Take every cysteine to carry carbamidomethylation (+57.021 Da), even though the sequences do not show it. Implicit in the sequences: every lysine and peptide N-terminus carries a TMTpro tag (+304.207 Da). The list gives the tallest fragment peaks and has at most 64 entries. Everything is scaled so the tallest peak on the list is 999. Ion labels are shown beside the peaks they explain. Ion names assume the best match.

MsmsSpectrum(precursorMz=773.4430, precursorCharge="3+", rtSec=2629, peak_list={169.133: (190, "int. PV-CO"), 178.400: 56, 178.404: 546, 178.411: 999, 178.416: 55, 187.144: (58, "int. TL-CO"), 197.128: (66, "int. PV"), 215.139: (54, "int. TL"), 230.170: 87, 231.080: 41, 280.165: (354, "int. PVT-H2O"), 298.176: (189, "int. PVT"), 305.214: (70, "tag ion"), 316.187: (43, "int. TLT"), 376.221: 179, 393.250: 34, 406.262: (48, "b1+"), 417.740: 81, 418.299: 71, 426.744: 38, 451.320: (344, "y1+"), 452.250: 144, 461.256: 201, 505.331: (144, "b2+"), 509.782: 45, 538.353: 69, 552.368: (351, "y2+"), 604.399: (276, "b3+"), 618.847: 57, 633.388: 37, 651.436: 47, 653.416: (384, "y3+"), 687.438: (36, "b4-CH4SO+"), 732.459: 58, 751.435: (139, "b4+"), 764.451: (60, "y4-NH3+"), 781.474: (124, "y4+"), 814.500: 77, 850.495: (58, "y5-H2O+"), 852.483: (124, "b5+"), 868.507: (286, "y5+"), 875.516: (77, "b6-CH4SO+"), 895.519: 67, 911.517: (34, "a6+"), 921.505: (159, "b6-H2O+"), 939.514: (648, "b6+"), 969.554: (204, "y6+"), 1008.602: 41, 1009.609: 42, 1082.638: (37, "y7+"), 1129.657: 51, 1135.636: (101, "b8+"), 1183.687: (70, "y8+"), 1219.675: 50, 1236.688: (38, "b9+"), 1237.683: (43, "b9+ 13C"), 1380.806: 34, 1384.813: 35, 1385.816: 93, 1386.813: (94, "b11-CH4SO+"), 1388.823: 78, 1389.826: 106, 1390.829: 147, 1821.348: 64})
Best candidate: TVVM[Oxidation]TSPVTLTSQTTK (99%)
PTMs: oxidation on M4; Mass error: +0.5 ppm; Protein's organism: Homo sapiens; Neutral mass: 2317.307 Da; Specificity: one end was not made by the enzyme

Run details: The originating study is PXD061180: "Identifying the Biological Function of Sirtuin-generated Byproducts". Sample: Homo sapiens. Sample details: strain: HCT116; material: cell lysate; extract: soluble fraction after 48-58 °C heat gradient; multiplexed treatments: water control, O-acetyl-ADP-ribose, ADP-ribose, nicotinamide, NAD, AMP (1 mM each). Digestion enzyme: trypsin. The peptide ions were fragmented by HCD; the mass spectrometer was Orbitrap Fusion Lumos.